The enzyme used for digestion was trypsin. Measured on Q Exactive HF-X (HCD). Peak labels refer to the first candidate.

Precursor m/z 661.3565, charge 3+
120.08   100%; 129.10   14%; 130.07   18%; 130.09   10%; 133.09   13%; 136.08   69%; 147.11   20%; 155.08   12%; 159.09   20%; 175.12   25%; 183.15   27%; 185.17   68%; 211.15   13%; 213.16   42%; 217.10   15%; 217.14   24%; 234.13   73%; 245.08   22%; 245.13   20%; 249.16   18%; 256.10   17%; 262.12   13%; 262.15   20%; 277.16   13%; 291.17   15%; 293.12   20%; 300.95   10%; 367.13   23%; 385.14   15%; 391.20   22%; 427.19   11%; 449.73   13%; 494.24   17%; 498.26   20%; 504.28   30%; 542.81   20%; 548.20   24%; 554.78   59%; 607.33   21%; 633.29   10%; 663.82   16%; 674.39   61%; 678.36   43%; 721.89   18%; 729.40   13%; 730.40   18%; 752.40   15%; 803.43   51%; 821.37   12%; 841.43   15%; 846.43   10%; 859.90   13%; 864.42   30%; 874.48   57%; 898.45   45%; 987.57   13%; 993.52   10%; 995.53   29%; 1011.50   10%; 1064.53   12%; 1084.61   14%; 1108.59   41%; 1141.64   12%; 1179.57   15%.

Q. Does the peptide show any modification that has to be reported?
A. Reportable modification: yes; deamidation on N1.

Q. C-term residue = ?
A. Arginine (R).

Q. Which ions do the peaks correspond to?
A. y_1 +R at 175.12, y_3 +TD at 391.20, y_4 +L at 504.28, y_6 +GL at 674.39, y_7 +E at 803.43, y_8 +A at 874.48, y_10 +PL at 1084.61, y_10++ at 542.81, y_11 +G at 1141.64, b_5 at 494.24, b_6 +I at 607.33, b_7 +A at 678.36, b_8 +Y at 841.43, b_9 +G at 898.45, b_9++ at 449.73, b_10++ +P at 498.26, b_11 +L at 1108.59, imm. Y at 136.08

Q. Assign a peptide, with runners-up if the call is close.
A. N[Deamidated]HAGLIAYGPLAEGLLTDR
Confidence: probable

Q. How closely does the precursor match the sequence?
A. Computed m/z 661.3496, giving +10.5 ppm error.